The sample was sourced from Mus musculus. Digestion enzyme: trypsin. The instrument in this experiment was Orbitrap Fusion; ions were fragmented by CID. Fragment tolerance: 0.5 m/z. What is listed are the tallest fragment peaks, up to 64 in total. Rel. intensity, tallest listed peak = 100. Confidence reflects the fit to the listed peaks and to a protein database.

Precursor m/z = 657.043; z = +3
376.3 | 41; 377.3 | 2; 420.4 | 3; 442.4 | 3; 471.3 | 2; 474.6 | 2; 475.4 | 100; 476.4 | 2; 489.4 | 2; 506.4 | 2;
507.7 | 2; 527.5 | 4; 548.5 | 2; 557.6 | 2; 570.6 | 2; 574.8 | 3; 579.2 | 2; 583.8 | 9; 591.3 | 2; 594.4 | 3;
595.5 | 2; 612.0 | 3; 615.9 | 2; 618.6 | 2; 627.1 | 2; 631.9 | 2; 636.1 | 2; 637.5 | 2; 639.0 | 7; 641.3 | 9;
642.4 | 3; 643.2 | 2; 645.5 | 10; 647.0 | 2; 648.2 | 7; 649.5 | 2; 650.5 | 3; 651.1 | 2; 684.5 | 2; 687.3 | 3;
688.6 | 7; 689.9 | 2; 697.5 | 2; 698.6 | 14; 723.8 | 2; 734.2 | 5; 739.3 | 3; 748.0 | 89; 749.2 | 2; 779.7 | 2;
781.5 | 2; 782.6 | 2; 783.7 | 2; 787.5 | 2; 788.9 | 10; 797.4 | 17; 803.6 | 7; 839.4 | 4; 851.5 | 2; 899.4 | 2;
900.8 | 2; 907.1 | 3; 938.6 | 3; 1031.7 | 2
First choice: (tmt)-LHN(deam)MIVDLDNVVK(tmt)
Certainty: fairly confident, 90%
Other candidates: none found
Modified residues: a TMT 6/10/11-plex tag on the N-terminus, deamidation on N3 and a TMT 6/10/11-plex tag on K13
Formula: C82[13C]8H151N19[15N]2O25S
Calculated monoisotopic mass: 1968.1120 Da
Explained intensity: 68%
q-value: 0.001
Residues the ladder does not order: L1-V6
Matched peaks:
376.3 | 41 y1; 377.3 | 2 y1 isotope; 420.4 | 3 none; 442.4 | 3 none; 471.3 | 2 none; 474.6 | 2 none; 475.4 | 100 y2; 476.4 | 2 y2 isotope; 489.4 | 2 none; 506.4 | 2 none;
507.7 | 2 none; 527.5 | 4 b7++; 548.5 | 2 none; 557.6 | 2 none; 570.6 | 2 none; 574.8 | 3 none; 579.2 | 2 none; 583.8 | 9 b8++; 591.3 | 2 none; 594.4 | 3 none;
595.5 | 2 none; 612.0 | 3 none; 615.9 | 2 none; 618.6 | 2 none; 627.1 | 2 none; 631.9 | 2 none; 636.1 | 2 none; 637.5 | 2 none; 639.0 | 7 none; 641.3 | 9 b9++;
642.4 | 3 none; 643.2 | 2 none; 645.5 | 10 none; 647.0 | 2 none; 648.2 | 7 none; 649.5 | 2 none; 650.5 | 3 none; 651.1 | 2 none; 684.5 | 2 none; 687.3 | 3 none;
688.6 | 7 y4; 689.9 | 2 none; 697.5 | 2 none; 698.6 | 14 b10++; 723.8 | 2 none; 734.2 | 5 none; 739.3 | 3 none; 748.0 | 89 b11++; 749.2 | 2 none; 779.7 | 2 none;
781.5 | 2 none; 782.6 | 2 none; 783.7 | 2 none; 787.5 | 2 none; 788.9 | 10 none; 797.4 | 17 b12++; 803.6 | 7 y5; 839.4 | 4 none; 851.5 | 2 none; 899.4 | 2 none;
900.8 | 2 none; 907.1 | 3 none; 938.6 | 3 b6; 1031.7 | 2 none